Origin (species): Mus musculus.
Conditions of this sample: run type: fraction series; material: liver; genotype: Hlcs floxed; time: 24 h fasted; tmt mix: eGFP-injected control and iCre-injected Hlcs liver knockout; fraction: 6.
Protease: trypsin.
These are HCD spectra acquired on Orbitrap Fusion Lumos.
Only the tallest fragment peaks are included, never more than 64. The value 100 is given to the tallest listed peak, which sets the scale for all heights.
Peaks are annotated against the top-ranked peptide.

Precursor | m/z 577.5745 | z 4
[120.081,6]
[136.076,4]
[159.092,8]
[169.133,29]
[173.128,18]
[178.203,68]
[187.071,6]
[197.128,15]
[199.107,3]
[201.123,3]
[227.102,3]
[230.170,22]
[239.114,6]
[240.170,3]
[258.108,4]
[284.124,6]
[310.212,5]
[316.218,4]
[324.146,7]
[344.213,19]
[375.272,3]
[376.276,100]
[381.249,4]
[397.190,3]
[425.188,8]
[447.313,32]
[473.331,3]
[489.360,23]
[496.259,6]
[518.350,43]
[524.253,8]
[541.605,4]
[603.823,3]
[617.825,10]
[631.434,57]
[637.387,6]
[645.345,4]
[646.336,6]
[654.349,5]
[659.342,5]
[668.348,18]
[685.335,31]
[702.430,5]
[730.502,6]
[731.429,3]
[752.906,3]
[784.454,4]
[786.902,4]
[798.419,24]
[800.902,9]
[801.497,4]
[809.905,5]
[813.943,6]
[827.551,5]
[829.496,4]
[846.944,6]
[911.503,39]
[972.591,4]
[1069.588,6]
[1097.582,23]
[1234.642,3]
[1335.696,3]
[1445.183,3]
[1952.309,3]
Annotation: 159.092 is W immonium; 173.128 is internal-IS-CO; 187.071 is internal-EG; 199.107 is internal-TP; 201.123 is internal-IS; 227.102 is internal-PE; 230.170 is intact tag; 239.114 is internal-HT; 284.124 is internal-PEG; 316.218 is a1; 324.146 is internal-WH; 344.213 is b1; 376.276 is y1; 489.360 is y2; 617.825 is b8++; 659.342 is b9-H2O++; 668.348 is b9++; 685.335 is b4; 798.419 is b5; 800.902 is b12-H2O++; 809.905 is b12++; 911.503 is b6; 972.591 is y7; 1069.588 is a7; 1097.582 is b7; 1234.642 is b8; 1335.696 is b9
What it could be:
  [+229.1629]-NPEDLIWHTPEGISIK[+229.1629] (99%)
Modified residues: a TMT 6/10/11-plex tag on the N-terminus and a TMT 6/10/11-plex tag on K16; Monoisotopic mass: 2306.2676 Da; Precursor error: +0.5 ppm; Intensity explained: 51%; Bonds covered: 10 of 15; Organism: Mus musculus